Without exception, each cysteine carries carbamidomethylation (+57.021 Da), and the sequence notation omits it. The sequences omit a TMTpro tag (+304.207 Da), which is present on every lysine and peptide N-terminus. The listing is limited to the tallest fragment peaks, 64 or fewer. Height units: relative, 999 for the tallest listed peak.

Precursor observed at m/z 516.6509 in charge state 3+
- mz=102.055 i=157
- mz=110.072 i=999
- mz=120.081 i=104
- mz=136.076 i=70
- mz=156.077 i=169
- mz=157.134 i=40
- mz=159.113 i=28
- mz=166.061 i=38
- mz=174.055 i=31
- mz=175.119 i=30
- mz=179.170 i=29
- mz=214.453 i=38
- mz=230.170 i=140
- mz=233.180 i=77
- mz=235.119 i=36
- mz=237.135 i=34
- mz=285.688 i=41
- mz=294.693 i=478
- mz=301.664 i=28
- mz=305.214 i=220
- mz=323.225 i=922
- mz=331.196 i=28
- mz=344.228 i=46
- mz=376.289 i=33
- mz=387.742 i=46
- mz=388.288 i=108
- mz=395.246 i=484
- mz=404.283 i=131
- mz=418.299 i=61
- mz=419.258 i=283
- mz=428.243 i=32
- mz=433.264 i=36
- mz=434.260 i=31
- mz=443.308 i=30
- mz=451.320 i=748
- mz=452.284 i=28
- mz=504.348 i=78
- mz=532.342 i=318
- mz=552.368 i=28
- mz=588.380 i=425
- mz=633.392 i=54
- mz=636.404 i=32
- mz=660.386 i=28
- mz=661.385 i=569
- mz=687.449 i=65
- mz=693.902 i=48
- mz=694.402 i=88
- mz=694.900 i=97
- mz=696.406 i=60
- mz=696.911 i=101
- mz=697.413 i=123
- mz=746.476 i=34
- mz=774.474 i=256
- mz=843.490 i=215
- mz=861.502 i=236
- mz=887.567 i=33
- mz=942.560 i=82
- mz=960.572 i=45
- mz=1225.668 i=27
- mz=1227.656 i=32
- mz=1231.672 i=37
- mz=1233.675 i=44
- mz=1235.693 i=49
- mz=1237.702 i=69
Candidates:
* NIEISVHK (confident, 99%)
Chemical formula: C57[13C]14H120N14[15N]4O19
Theoretical neutral mass: 1546.9328 Da
Bond coverage: 7 of 7
Protein match: Retinoblastoma-associated protein (RB1, P06400)
Assigned peaks: immonium E 102.055, immonium H 110.072, int VH 237.135, y2²⁺ 294.693, intact tag 305.214, y3²⁺ 344.228, y4²⁺ 387.742, b1 419.258, y1 451.320, a2 504.348, b2 532.342, y2 588.380, a3 633.392, b3 661.385, y3 687.449, a4 746.476, b4 774.474, b5-H2O 843.490, b5 861.502, y5 887.567, b6-H2O 942.560, b6 960.572

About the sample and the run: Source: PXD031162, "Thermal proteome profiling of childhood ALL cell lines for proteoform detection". organism=Homo sapiens. Conditions of this sample: material: cells; health: childhood B cell precursor acute lymphoblastic leukemia; extract: soluble protein after heat treatment; fraction: 55. Enzyme used for proteolysis: trypsin. Spectra were acquired by HCD fragmentation; the instrument was Q Exactive HF.